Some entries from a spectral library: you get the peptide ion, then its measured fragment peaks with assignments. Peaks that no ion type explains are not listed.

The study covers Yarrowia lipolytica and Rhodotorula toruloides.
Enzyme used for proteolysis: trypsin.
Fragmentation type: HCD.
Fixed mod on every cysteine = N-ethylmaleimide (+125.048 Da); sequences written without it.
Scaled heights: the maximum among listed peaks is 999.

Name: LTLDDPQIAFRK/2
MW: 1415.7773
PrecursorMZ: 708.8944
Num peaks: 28
147.1125 47 y(1)
187.1443 215 a(2)
197.1284 74 b(2)-H2O
215.1395 256 b(2)
242.1501 97 internal QI
303.2144 57 y(2)
310.2132 146 b(3)-H2O
344.1460 97 internal LDD
430.2629 259 y(7)^2+
443.2517 65 b(4)
445.1945 79 internal TLDD
450.2845 62 y(3)
487.7765 119 y(8)^2+
521.3212 183 y(4)
545.2930 44 y(9)^2+
558.2803 174 b(5)
601.8327 313 y(10)^2+
634.4062 81 y(5)
643.3488 60 y(11)-H2O^2+
652.3571 238 y(11)^2+
699.8929 150 parent-H2O^2+
762.4589 49 y(6)
859.5189 999 y(7)
896.4819 47 b(8)
974.5455 205 y(8)
1089.5734 309 y(9)
1202.6555 260 y(10)
1303.6953 47 y(11)
ID confidence: 0.99

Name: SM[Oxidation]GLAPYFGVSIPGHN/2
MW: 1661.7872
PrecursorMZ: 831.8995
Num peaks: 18
235.0743 142 b(2)
242.1494 91 internal GLA
270.1190 80 y(2)
292.0962 248 b(3)
377.1851 209 a(4)
387.1692 80 b(4)-H2O
405.1802 145 b(4)
412.2185 105 b(5)-CH4SO
424.1938 746 y(4)
448.2223 156 a(5)
458.2069 174 b(5)-H2O
476.2173 165 b(5)
624.3101 99 y(6)
780.3981 121 y(8)
927.4659 102 y(9)
1187.5803 999 y(11)
1258.6174 281 y(12)
1428.7185 83 y(14)
ID confidence: 0.99

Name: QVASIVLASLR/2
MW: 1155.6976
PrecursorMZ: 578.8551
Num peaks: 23
175.1178 40 y(1)
200.1383 252 a(2)
210.1227 91 b(2)-H2O
211.1070 29 b(2)-NH3
228.1331 133 b(2)
281.1597 48 b(3)-H2O
282.1437 56 b(3)-NH3
299.1700 49 b(3)
368.1913 41 b(4)-H2O
369.1761 80 b(4)-NH3
375.2335 71 y(3)
386.2014 27 b(4)
446.2711 156 y(4)
481.2751 25 b(5)-H2O
482.2607 65 b(5)-NH3
559.3550 324 y(5)
569.8501 999 parent-H2O^2+
581.3275 60 b(6)-NH3
658.4239 507 y(6)
771.5085 167 y(7)
858.5400 267 y(8)
929.5756 727 y(9)
1028.6396 38 y(10)
ID confidence: 0.99